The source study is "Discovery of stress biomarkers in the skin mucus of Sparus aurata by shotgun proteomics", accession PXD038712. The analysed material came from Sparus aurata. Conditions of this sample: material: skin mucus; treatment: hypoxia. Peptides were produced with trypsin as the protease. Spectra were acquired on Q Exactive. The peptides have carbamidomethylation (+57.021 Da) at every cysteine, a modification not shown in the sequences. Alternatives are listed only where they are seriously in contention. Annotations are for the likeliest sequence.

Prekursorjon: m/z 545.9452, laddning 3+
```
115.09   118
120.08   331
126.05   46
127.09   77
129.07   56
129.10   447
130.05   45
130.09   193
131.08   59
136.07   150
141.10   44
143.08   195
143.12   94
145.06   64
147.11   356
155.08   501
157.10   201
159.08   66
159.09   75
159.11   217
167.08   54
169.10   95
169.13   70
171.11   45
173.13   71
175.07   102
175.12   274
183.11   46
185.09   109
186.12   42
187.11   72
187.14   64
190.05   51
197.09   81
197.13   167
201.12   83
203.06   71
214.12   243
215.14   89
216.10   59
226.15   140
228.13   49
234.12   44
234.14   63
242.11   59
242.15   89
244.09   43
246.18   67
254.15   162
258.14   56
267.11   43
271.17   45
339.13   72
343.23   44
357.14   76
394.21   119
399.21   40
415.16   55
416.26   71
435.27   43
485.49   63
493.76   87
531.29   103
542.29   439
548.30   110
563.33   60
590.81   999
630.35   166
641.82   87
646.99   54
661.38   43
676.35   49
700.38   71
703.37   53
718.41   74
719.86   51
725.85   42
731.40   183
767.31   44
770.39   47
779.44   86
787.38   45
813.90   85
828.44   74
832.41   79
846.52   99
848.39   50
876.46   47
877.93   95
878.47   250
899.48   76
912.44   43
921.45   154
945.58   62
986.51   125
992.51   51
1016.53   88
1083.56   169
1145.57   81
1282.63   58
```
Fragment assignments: {"y1": 175.12, "y3": 435.27, "y4": 563.33, "y5": 700.38, "y7": 828.44, "y8": 899.48, "y9": 986.51, "y9(2+)": 493.76, "y10": 1083.56, "y10(2+)": 542.29, "y11(2+)": 590.81, "b2": 203.06, "b4": 357.14, "b4-H2O": 339.13, "a2": 175.07, "int SAG": 216.10, "int SPG": 242.11, "int PGV": 254.15, "F immonium": 120.08}
Proposed peptide: DSPGVPPSAGAHQLFR
Certainty: 99%
Next best: none close
Theoretical neutral mass: 1634.8165 Da | Intensity explained: 30% | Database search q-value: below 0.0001 | From protein: Ribosomal protein S6 kinase (RPS6KA1, A0A671VA79) | Protein positions: 390-405 | Organism: Sparus aurata | Order not shown by the fragments: D1-S2, P3-G4, G10-A11, L14-F15